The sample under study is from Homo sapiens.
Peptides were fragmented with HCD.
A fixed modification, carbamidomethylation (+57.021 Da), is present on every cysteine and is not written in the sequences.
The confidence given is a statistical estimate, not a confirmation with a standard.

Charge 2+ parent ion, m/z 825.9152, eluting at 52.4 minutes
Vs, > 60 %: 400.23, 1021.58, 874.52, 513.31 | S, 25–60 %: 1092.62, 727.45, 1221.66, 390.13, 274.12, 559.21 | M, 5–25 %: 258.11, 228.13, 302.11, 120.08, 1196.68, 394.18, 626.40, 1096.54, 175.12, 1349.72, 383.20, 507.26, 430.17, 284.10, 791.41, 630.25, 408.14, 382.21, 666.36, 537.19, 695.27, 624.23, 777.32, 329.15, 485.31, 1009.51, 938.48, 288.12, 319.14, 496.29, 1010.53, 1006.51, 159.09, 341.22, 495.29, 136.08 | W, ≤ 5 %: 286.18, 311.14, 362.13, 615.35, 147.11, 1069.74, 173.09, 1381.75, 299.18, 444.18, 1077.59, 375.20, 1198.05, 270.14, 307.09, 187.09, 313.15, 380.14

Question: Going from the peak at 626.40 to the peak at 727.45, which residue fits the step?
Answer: Peak-to-peak difference 101.05; matches threonine (T), residue mass 101.05.

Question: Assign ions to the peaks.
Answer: 175.12: y1 +R | 400.23: y3 +PQ | 513.31: y4 +L | 626.40: y5 +I | 727.45: y6 +T | 874.52: y7 +F | 1021.58: y8 +F | 1092.62: y9 +A | 1221.66: y10 +E | 1349.72: y11 +Q | 302.11: b2 +DW | 430.17: b3 +Q | 559.21: b4 +E | 630.25: b5 +A | 777.32: b6 +F | 383.20: y3-NH3 | 496.29: y4-NH3 | 666.36: y11-H2O++ | 284.10: b2-H2O | 274.12: a2 | 258.11: int(QE) | 311.14: int(QEA-H2O) | 329.15: int(QEA) | 120.08: Imm-F | 159.09: Imm-W

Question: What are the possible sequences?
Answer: DWQEAFFTILPQR - firm, 99%

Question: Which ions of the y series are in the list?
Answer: y1, y3, y4, y5, y6, y7, y8, y9, y10 and y11.

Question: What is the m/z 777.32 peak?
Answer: Peak m/z 777.32 -> b6: the first 6 residues (DWQEAF), charge 1+.

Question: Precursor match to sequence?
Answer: Theoretical m/z = 825.9174, thus error = -2.6 ppm.